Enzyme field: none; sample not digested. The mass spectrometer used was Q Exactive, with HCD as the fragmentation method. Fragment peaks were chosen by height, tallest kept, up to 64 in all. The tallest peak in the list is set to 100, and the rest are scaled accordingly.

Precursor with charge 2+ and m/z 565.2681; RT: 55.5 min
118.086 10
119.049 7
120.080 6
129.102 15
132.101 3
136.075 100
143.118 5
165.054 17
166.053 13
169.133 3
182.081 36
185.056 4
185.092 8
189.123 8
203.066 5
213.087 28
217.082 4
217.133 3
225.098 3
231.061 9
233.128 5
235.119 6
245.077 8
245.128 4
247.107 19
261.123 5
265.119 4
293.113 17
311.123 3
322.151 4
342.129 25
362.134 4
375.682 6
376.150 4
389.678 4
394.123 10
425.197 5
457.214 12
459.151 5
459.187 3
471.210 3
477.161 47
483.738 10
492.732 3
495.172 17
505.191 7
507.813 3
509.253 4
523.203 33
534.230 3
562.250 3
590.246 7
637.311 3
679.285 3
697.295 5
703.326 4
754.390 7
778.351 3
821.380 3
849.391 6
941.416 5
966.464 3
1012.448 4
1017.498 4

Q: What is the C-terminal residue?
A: V, that is, valine.

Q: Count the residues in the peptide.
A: Its length is 10 residues.

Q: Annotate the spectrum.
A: y1 118.086, y2 189.123, y7 754.390, y9 966.464, y9²⁺ 483.738, b2 261.123, b3 376.150, b6 697.295, b8 941.416, b8²⁺ 471.210, b9 1012.448, b6-H2O 679.285, a2 233.128, int PHS 322.151, int PDPHS 534.230, int PHSPFA 637.311, immonium F 120.080, immonium Y 136.075

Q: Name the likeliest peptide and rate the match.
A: YPDPHSPFAV
Est. probability: 0.99

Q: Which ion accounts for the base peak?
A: What appears at m/z 136.075 is immonium Y, namely the immonium ion of tyrosine.

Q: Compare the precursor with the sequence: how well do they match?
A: Theoretical m/z = 565.2693, thus error = -2.1 ppm.

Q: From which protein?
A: ETS translocation variant 3 (ETV3, P41162), residues 240 to 249.